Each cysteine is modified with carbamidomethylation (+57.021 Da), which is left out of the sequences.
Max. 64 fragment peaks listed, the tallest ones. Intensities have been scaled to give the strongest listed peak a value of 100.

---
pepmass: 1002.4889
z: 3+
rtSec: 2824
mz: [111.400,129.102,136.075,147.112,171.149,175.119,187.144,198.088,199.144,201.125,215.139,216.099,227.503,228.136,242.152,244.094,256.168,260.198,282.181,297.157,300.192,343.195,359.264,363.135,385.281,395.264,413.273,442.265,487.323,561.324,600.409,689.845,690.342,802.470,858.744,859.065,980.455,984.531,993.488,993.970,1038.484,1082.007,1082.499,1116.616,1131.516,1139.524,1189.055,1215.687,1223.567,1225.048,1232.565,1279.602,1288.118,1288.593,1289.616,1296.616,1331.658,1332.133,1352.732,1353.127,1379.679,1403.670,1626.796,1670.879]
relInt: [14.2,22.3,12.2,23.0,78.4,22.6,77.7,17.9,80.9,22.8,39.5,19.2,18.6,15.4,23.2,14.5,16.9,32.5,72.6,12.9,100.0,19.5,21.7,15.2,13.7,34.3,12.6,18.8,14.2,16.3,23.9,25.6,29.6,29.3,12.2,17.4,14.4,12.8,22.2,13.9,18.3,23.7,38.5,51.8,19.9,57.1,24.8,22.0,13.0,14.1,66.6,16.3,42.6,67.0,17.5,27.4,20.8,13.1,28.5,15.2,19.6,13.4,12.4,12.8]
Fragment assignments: {"129.102": "y1-H2O", "147.112": "y1", "171.149": "a2", "187.144": "int(TI-CO)", "198.088": "int(QS-H2O)", "199.144": "b2", "201.125": "int(VT)", "215.139": "int(TI)", "216.099": "int(QS)", "228.136": "int(NL)", "260.198": "y2", "282.181": "b3-H2O", "300.192": "b3", "343.195": "int(TIQ)", "359.264": "y3", "385.281": "a4", "395.264": "b4-H2O", "413.273": "b4", "442.265": "int(VTIQ)", "487.323": "y4", "600.409": "y5", "802.470": "y7", "1038.484": "y18^2+", "1082.007": "y19^2+", "1116.616": "y10", "1139.524": "y20^2+", "1189.055": "y21^2+", "1215.687": "y11", "1223.567": "y22-H2O^2+", "1232.565": "y22^2+", "1296.616": "y23^2+", "1352.732": "y12", "1353.127": "y24^2+", "1403.670": "y25^2+", "1670.879": "y15"}
Proposed sequence: VVTIQSVDSNMCCGTHVSNLSDLQVIK isolated at M+1
Match confidence: moderate
Also possible: VVTIESVDSNMCCGTHVSNLSDLQVIK (very weak)

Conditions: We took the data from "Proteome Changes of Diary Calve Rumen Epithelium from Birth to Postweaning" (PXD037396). The sample was obtained from Bos taurus. Protease for the digest: trypsin. Instrument = Q Exactive HF; fragmentation = HCD.